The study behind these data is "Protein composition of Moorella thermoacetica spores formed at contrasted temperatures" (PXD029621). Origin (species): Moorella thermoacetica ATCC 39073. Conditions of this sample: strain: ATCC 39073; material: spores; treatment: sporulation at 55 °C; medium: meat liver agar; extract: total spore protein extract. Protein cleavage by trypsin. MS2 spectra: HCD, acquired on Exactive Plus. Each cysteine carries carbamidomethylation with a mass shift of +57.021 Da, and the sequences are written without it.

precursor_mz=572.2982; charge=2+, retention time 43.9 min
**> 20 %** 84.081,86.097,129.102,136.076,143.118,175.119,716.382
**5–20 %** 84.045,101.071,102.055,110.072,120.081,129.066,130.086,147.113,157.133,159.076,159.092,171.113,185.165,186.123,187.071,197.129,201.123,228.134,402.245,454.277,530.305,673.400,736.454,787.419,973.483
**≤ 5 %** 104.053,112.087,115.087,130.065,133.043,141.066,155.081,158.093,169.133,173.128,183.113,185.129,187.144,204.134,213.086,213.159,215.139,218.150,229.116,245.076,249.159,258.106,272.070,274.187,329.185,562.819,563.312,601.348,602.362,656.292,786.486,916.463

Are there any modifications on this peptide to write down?
No, nothing to report.

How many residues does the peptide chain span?
10 residues long.

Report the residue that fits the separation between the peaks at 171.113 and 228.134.
With a residue mass of 57.021, glycine (G) matches the gap of 57.021.

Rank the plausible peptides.
* GLGEAWQQVR | 99%

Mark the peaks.
imm(L/I)	86.097
a2	143.118
y1	175.119
y5	716.382
y6	787.419
y8	973.483
b2	171.113
y4	530.305
GE internal	187.071
imm(E-H2O)	84.045
imm(W)	159.092
imm(E)	102.055
b3	228.134
imm(Q)	101.071
y3	402.245
GE-CO internal	159.076
GEA internal	258.106
y2	274.187
y1-NH3	158.093
y7	916.463
imm(R-NH3)	112.087

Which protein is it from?
UDP-N-acetylglucosamine--N-acetylmuramyl-(pentapeptide) pyrophosphoryl-undecaprenol N-acetylglucosamine transferase (murG, Q2RK79), residues 80 to 89; number of other genes with the same peptide: 1.

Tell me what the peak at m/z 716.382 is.
The peak at m/z 716.382 belongs to y5, i.e. the last 5 residues (WQQVR), charge 1+.